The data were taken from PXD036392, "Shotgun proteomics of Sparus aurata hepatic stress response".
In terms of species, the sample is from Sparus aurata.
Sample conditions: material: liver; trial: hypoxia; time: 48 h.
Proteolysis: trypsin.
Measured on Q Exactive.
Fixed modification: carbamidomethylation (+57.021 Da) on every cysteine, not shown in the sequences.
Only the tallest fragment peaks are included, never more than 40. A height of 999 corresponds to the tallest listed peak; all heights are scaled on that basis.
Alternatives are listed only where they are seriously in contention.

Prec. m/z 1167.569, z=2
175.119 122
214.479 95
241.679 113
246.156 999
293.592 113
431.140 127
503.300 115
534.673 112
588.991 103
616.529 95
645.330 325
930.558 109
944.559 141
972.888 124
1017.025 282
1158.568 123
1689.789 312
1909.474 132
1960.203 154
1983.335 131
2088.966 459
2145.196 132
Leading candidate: [Acetyl]-SGDELNPAAVPRPVEDVQGDAR
Probability correct: 0.60
Lower-ranked matches: n/a
Precursor neutral mass: 2333.123 Da
Peak annotations: 175.119 = y(1) | 246.156 = y(2) | 431.140 = b(4) | 645.330 = y(6) | 1017.025 = y(19)^2 | 1158.568 = precursor-18^2 | 1689.789 = b(16) | 2088.966 = b(20)